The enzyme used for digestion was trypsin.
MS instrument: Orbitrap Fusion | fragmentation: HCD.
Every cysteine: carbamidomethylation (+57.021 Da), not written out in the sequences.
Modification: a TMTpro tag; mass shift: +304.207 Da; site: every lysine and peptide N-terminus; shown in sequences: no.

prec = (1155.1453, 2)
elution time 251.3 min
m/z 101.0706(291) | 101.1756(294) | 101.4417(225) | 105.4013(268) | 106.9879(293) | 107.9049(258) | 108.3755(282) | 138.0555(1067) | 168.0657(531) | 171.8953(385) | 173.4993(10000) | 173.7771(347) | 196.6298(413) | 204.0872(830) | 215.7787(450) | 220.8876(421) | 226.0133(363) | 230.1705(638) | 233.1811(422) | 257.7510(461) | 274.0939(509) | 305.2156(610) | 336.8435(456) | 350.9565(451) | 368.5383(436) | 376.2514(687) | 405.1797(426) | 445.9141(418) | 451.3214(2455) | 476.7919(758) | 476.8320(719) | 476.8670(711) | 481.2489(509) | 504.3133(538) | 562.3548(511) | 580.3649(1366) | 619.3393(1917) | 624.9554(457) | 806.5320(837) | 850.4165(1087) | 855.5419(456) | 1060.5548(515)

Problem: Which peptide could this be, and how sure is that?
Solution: AQDGSSPLSLQDLIEK
ID confidence: 99%

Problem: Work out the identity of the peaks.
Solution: 101.0706: imm Q; 305.2156: tag ion; 376.2514: b1; 451.3214: y1; 504.3133: b2; 562.3548: y2-H2O; 580.3649: y2; 619.3393: b3; 806.5320: y4; 850.4165: b6; 1060.5548: b8

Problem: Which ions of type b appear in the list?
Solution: b1, b2, b3, b6 and b8.